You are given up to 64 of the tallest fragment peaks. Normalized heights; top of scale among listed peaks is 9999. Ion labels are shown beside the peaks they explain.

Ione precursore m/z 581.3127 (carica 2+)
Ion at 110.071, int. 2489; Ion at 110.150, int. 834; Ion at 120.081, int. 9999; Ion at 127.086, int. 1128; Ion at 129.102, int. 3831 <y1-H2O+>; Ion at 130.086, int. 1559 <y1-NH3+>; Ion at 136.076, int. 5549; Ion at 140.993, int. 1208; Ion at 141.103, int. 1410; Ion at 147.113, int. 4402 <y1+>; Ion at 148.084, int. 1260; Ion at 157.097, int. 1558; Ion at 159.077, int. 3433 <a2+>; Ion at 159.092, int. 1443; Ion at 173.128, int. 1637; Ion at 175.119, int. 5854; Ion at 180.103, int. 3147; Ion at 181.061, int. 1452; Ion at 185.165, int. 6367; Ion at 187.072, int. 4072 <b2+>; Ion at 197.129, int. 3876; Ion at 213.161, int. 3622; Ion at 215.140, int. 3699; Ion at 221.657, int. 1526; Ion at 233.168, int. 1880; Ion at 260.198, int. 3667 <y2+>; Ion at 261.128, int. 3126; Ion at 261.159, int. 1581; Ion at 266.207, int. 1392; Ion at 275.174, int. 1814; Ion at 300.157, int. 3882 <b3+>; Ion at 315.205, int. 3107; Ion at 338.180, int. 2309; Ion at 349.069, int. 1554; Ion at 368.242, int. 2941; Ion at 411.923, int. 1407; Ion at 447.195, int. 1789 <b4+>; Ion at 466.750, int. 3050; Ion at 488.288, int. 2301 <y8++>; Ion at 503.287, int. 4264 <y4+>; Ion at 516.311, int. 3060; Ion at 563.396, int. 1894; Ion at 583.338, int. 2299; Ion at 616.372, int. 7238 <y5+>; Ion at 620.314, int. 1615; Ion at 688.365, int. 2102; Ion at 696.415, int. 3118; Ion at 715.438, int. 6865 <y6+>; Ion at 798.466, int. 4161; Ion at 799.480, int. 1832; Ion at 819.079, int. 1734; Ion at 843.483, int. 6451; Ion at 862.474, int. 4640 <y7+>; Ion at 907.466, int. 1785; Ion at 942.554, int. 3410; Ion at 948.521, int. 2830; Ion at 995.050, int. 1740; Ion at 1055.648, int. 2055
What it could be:
* DALM[+15.9949]VLNELK - high
Modifications: oxidation on M4; Calculated mass: 1160.6111 Da; Precursor error: -0.2 ppm; Share of listed intensity explained: 30%; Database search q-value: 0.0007; Organism: Drosophila melanogaster; Precursor neutral mass: 1160.611 Da; Stretches of unproven order: D1-A2, N7-E8

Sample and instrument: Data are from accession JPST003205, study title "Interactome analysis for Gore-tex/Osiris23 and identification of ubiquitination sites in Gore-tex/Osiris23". Derived from Drosophila melanogaster. Sample details: strain: Schneider 2 (S2) cells; material: cultured cells; medium: Sf-900II serum-free medium. The enzyme used for digestion was trypsin.